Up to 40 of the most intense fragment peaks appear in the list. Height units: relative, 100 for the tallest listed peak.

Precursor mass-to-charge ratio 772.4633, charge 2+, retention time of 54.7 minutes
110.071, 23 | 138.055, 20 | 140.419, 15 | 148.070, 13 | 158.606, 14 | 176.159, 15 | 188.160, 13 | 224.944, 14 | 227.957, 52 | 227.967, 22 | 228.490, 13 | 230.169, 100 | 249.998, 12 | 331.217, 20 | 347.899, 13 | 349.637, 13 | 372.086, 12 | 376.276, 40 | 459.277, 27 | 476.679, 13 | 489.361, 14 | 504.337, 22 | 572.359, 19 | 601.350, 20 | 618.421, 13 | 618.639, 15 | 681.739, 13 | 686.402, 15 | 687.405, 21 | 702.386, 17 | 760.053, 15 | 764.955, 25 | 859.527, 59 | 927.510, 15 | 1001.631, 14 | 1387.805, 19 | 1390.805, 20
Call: (tmt)-TQLNPGSLQK(tmt)
Assignment confidence: 0.99
Modified residues: a TMT 6/10/11-plex tag on the N-terminus and a TMT 6/10/11-plex tag on K10; Mass error: -1.0 ppm; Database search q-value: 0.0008; From protein: MAP/microtubule affinity-regulating kinase 3 (par-1, A1ZBL9); Protein positions: 287-296; Residues the ladder does not order: P5-S7
Explained peaks: 230.169 is tag ion | 331.217 is b1 | 376.276 is y1 | 459.277 is b2 | 504.337 is y2 | 572.359 is b3 | 686.402 is b4 | 927.510 is b7

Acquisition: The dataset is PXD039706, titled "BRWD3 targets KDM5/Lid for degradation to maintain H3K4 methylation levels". The sample under study is from Drosophila melanogaster. Conditions of this sample: material: embryos; time: 18-24 h after egg laying; extract: anti-HA immunoprecipitation; mixed conditions: BRWD3-HA IP and Oregon-R control IP, 3 replicates each. The protein sample was treated with trypsin for digestion. These are HCD spectra acquired on Orbitrap Fusion.